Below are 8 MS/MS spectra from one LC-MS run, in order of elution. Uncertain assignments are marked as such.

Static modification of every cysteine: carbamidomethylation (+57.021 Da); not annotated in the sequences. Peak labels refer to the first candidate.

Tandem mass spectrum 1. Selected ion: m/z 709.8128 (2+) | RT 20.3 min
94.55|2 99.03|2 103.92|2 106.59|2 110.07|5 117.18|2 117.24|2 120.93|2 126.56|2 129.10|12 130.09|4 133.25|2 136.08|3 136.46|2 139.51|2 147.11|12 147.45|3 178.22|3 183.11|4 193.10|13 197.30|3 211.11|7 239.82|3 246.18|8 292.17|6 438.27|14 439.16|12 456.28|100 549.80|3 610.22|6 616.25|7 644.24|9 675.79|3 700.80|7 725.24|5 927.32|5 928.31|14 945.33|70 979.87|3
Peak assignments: none
Best candidate: unknown

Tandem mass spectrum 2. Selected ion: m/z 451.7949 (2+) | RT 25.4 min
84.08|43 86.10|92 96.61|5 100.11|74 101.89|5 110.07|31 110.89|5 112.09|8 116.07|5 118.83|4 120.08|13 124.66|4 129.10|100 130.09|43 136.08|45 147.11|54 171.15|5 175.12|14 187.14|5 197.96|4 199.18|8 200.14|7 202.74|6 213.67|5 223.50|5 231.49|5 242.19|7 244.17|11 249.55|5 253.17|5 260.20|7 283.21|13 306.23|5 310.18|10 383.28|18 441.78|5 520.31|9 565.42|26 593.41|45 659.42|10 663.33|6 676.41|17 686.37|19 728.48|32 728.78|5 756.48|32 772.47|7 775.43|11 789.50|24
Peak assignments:
mz,ion
147.11,y1
310.18,y2
520.31,y4
676.41,y5
789.50,y6
383.28,b3
593.41,b5
756.48,b6
129.10,y1-18
130.09,y1-17
772.47,y6-17
199.18,a2
565.42,a5
728.48,a6
84.08,imm(K-17)
86.10,imm(L/I)
112.09,imm(R-17)
136.08,imm(Y)
Best candidate: ILRPLYK (very likely)
Formula: C44H75N11O9
Theoretical neutral mass: 901.5749 Da
Precursor mass error: +0.4 ppm
Residues whose order the peaks leave open: P4-L5

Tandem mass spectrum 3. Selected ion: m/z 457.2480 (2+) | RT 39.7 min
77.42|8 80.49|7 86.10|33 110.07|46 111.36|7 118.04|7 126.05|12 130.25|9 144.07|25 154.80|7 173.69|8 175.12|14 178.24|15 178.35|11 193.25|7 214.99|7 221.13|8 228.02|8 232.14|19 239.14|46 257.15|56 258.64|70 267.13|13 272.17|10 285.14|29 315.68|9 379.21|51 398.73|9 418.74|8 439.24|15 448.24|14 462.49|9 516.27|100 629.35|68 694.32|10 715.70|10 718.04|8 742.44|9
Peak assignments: none
Best candidate: not identified

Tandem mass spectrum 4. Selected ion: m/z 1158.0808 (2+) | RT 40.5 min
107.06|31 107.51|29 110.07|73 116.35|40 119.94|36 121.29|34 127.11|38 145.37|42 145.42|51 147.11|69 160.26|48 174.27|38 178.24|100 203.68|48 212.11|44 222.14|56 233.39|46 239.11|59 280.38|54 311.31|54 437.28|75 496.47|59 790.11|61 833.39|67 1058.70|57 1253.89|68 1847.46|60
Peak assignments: none
Best candidate: no confident match

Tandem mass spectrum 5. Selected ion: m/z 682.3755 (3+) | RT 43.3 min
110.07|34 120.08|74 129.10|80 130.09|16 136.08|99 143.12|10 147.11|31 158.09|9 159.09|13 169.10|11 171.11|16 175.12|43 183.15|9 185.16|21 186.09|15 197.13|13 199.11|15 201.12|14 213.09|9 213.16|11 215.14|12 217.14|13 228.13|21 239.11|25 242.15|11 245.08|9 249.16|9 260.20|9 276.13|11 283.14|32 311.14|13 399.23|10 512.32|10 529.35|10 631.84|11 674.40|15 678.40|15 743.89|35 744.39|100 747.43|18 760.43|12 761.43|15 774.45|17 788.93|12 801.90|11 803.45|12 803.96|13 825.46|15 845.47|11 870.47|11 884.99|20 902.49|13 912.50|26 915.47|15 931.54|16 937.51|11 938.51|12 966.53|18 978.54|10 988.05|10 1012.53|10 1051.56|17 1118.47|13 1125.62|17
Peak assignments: none
Best candidate: unidentified

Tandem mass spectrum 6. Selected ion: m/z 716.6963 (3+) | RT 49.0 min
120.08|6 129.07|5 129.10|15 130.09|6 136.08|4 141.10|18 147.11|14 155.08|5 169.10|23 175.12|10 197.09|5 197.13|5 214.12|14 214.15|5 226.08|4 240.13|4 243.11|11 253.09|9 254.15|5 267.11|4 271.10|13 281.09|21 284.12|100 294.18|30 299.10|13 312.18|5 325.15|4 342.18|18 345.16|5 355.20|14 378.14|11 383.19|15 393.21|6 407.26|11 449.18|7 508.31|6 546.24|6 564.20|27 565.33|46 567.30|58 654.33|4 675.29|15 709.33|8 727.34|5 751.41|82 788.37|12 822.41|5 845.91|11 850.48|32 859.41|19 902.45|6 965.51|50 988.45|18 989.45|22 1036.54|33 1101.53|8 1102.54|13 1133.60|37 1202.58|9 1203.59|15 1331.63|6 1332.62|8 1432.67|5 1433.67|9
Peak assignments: none
Best candidate: unknown

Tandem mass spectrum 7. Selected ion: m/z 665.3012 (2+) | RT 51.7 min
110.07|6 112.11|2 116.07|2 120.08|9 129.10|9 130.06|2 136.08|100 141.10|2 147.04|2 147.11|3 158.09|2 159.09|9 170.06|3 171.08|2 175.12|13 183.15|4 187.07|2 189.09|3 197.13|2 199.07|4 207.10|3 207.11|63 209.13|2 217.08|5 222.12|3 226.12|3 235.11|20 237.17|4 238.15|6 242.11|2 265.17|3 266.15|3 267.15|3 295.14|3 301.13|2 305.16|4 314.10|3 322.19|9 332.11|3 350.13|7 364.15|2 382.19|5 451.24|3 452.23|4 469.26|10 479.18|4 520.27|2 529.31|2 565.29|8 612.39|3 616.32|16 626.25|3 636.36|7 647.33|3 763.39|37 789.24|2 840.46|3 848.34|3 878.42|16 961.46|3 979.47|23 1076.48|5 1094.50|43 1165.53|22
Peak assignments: none
Best candidate: unknown
Part of the spectrum fits: YADTDFFFFR, charge 2, m/z 664.80; its peaks: y1 175.12, b2 235.11, y2 322.19, b3 350.13, y3 469.26, y4 616.32, y5 763.39, y6 878.42, y7 979.47, y8 1094.50, y9 1165.53

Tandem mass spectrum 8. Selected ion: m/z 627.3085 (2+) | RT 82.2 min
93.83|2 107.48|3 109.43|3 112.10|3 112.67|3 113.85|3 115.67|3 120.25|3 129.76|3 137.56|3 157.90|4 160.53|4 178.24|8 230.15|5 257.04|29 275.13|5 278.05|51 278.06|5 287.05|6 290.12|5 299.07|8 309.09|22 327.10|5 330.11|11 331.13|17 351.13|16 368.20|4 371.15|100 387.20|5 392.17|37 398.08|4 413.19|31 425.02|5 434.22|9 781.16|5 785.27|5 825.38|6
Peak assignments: none
Best candidate: no confident match

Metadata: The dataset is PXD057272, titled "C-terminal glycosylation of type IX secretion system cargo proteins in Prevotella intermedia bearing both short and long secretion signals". This sample is of Prevotella intermedia ATCC 25611 = DSM 20706 origin. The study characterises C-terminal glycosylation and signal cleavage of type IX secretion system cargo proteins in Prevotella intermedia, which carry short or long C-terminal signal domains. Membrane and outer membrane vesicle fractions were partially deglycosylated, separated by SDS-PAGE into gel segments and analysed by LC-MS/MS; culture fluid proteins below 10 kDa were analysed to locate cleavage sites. Sample conditions: strain: ATCC 25611; medium: brain-heart infusion and tryptic soy broth with hemin, vitamin K and cysteine; time: 24 h growth. Proteolysis was carried out with trypsin. The spectra were recorded on Orbitrap Fusion Lumos.